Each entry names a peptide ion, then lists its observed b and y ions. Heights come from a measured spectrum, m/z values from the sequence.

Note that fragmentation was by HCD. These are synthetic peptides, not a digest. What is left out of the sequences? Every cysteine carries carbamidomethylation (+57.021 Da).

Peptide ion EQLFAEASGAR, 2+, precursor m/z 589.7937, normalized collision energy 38
175.119[31] y1
246.156[3] y2
258.108[54] b2
303.178[8] y3
371.193[7] b3
390.210[20] y4
461.243[58] y9++
461.247[58] y5
589.298[7] b5
590.289[61] y6
661.326[100] y7
808.395[92] y8
921.479[56] y9

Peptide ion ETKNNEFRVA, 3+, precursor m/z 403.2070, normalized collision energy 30
189.123[7] y2
345.224[52] y3
368.193[2] y6++
473.235[1] b4
489.262[5] y8++
492.293[100] y4
539.786[3] y9++
621.336[11] y5
735.378[4] y6
849.421[6] y7

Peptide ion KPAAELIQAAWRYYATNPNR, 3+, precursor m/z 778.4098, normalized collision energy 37
175.119[40] y1
226.155[22] b2
386.215[16] y3
500.258[8] y4
601.305[8] y5
672.342[17] y6
706.347[7] y11++
741.865[8] y12++
805.895[20] y13++
835.406[14] y7
862.437[34] y14++
918.979[35] y15++
974.507[7] b17++
983.500[19] y16++
1019.019[54] y17++
1054.537[74] y18++
1103.064[100] y19++

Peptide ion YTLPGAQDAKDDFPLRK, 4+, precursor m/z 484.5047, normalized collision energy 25
147.113[1] y1
257.179[2] y4++
265.118[10] b2
303.214[1] y2
330.713[6] y5++
363.873[1] y9+++
378.202[1] b3
388.227[1] y6++
402.216[1] y10+++
416.298[1] y3
444.902[1] y11+++
445.740[1] y7++
468.581[1] y12+++
475.255[1] b4
487.588[2] y13+++
509.788[1] y8++
513.351[6] y4
519.939[100] y14+++
532.277[1] b5
545.306[6] y9++
557.634[22] y15+++
580.783[1] b11++
591.316[1] y16+++
602.820[2] y10++
603.314[2] b6
638.296[1] b12++
660.419[1] y5
666.849[1] y11++
702.367[1] y12++
711.830[1] b13++
730.878[5] y13++
731.372[4] b7
775.446[1] y6
779.405[9] y14++
846.399[1] b8
890.473[1] y7
1018.568[1] y8
1089.605[1] y9

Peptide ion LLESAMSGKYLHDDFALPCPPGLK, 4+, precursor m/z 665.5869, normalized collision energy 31
147.113[10] y1
227.175[32] b2
256.166[2] y5++
260.197[3] y2
317.218[3] y3
356.218[7] b3
384.707[92] y7++
414.271[9] y4
441.249[6] y8++
443.250[3] b4
444.232[5] b12+++
511.324[97] y5
514.287[5] b5
645.328[5] b6
665.845[60] b12++
671.354[15] y6
723.358[5] b13++
732.360[3] b7
749.359[9] b20+++
768.407[100] y7
780.872[13] b14++
811.724[6] y22+++
838.412[4] b23+++
849.419[4] y23+++
854.406[21] b15++
881.491[7] y8
889.925[48] b16++
946.467[9] b17++
952.528[4] y9
1073.527[4] y19++

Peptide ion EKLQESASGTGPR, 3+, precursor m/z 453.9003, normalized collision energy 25
136.589[1] y2++
165.100[1] y3++
175.119[2] y1
215.624[7] y4++
244.135[2] y5++
250.147[1] b4++
258.145[2] b2
272.172[8] y2
287.651[8] y6++
314.669[2] b5++
323.169[3] y7++
329.193[35] y3
358.185[5] b6++
366.685[2] y8++
371.229[2] b3
393.703[3] b7++
430.241[28] y4
437.219[2] b8++
487.262[73] y5
495.236[1] y10++
499.287[4] b4
516.254[1] b10++
574.294[100] y6
593.291[2] b12++
615.826[1] y12++
628.330[8] b5
645.331[25] y7
715.362[9] b6
732.363[10] y8
786.399[10] b7
861.406[2] y9
873.431[2] b8
930.453[2] b9

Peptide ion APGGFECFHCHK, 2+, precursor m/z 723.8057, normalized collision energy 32
147.113[6] y1
169.097[20] b2
226.119[6] b3
284.172[22] y2
444.202[29] y3
581.261[23] y4
611.250[10] y9++
639.761[20] y10++
688.287[100] y11++
728.330[11] y5
888.360[21] y6
1017.403[30] y7
1164.471[10] y8
1221.493[11] y9
1278.514[50] y10

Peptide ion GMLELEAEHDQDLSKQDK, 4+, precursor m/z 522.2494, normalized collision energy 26
147.113[12] y1
189.069[24] b2
302.153[8] b3
359.708[8] y6++
471.892[5] y12+++
481.251[4] y8++
514.906[10] y13+++
552.601[52] y14+++
595.615[28] y15+++
605.325[5] y5
607.294[10] y10++
633.309[100] y16+++
671.815[8] y11++
676.990[2] y17+++
707.334[31] y12++
771.855[33] y13++
828.397[65] y14++
892.919[14] y15++